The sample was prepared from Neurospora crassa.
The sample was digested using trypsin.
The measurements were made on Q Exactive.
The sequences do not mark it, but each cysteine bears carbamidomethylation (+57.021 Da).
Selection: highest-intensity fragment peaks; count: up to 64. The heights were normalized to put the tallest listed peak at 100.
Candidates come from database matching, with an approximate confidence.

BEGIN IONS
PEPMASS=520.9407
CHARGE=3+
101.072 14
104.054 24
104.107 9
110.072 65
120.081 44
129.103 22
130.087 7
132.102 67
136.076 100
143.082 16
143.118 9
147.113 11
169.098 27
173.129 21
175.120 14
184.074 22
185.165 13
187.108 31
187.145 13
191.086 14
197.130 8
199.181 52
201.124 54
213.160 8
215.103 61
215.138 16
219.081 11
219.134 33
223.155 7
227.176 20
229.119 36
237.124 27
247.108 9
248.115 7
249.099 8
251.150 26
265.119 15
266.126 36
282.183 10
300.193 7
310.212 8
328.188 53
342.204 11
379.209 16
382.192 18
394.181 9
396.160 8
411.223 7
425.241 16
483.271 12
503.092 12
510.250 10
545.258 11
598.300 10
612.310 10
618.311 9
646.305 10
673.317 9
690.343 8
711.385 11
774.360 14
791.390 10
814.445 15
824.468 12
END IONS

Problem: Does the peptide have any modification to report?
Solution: No.

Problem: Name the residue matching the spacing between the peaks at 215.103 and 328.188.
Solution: The gap amounts to 113.085; the matching residue is leucine or isoleucine (L/I) at residue mass 113.084.

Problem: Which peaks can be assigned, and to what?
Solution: 132.102 = y1 +L, 219.134 = y2 +S, 612.310 = y5 +HQQ, 510.250 = y8²⁺ +YML, 215.103 = b2 +VD, 328.188 = b3 +L, 201.124 = y2-H2O, 187.108 = a2, 300.193 = a3, 342.204 = int. DLL, 379.209 = int. LHQ, 382.192 = int. MLH, 394.181 = int. HQQ, 396.160 = int. TYM, 545.258 = int. YMLH, 101.072 = immonium Q, 104.054 = immonium M, 110.072 = immonium H, 136.076 = immonium Y

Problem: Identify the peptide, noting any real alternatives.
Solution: VDLLTYMLHQQSL 0.99

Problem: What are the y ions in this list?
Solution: y1, y2, y5 and y8.

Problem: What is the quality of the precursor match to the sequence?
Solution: The theoretical m/z is 520.9412, which gives an error of -1.0 ppm.

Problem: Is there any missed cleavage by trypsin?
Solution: Missed sites: 0.